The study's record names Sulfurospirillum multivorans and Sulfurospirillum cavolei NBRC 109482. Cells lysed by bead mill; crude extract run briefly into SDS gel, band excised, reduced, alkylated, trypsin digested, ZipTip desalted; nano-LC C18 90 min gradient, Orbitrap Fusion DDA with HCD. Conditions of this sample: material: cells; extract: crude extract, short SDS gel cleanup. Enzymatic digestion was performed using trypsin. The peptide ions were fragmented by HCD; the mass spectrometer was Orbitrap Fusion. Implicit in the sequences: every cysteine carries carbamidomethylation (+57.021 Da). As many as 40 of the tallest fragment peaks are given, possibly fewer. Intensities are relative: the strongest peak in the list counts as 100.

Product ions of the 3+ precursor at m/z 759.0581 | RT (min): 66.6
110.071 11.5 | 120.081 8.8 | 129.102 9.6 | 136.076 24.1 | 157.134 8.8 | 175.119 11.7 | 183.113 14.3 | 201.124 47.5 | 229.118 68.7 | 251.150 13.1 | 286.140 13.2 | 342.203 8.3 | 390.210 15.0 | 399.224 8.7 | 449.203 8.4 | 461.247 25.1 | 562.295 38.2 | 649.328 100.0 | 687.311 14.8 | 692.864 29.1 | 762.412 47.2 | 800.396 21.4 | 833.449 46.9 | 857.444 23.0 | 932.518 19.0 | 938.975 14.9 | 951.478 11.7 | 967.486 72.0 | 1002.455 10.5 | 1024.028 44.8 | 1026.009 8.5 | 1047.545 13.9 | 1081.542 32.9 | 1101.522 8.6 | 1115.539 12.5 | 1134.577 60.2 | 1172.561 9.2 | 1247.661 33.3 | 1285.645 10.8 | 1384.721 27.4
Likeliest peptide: IDIGYSEIHLSDVALSTATNR, confident, 99%
Modified residues: none
Calculated monoisotopic mass: 2274.1492 Da
Precursor error: +1.4 ppm
Share of listed intensity explained: 71%
Cleavages seen: 15 of 20
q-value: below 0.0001
Organism: Sulfurospirillum multivorans
Peak assignments: 175.119 is y1, 390.210 is y3, 461.247 is y4, 762.412 is y7, 833.449 is y8, 932.518 is y9, 1047.545 is y10, 1134.577 is y11, 1247.661 is y12, 1384.721 is y13, 692.864 is y13++, 938.975 is y17++, 967.486 is y18++, 1024.028 is y19++, 1081.542 is y20++, 229.118 is b2, 342.203 is b3, 399.224 is b4, 857.444 is b16++, 201.124 is a2, 251.150 is int. IH, 286.140 is int. DIG, 449.203 is int. DIGY, 110.071 is imm. H, 136.076 is imm. Y